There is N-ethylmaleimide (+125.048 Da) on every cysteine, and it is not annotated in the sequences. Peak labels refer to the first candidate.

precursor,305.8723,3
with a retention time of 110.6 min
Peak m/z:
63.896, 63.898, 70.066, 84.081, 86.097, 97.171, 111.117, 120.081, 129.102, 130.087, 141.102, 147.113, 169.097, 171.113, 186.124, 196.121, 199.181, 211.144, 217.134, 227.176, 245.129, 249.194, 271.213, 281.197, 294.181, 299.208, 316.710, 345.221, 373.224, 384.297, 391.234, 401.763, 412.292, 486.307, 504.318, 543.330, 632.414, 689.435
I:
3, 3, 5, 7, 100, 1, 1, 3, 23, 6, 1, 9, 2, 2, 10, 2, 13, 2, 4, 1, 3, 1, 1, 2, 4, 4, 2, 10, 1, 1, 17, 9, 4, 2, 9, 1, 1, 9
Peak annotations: 86.097 Imm-L/I, 129.102 y1-H2O, 391.234 y3, 199.181 a2, 186.124 internal-GK, 345.221 y6²⁺, 401.763 y7²⁺, 689.435 y6, 147.113 y1, 504.318 y4, 84.081 Imm-K-NH3, 130.087 y1-NH3, 70.066 Imm-P, 294.181 y2, 217.134 internal-PF-CO, 299.208 internal-LGK, 412.292 b4, 120.081 Imm-F, 245.129 internal-PF, 196.121 y3²⁺, 316.710 y5²⁺, 171.113 internal-LG, 486.307 y4-H2O, 211.144 internal-LP, 373.224 y3-H2O, 632.414 y5, 384.297 a4, 227.176 b2
Best hit: LLGKLPFK
How sure: high
Not ruled out: none
Monoisotopic mass: 914.5953 Da
Error: -0.3 ppm
Matched intensity: 94%
Order not fixed by the main ion series: none

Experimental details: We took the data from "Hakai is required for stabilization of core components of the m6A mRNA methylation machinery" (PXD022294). Organism of origin: Drosophila melanogaster. Experimental condition: strain: S2R+; material: cells; genotype: control knockdown (lacZ dsRNA). Protease used: trypsin. Fragment spectra were generated by HCD and measured on Q Exactive Plus.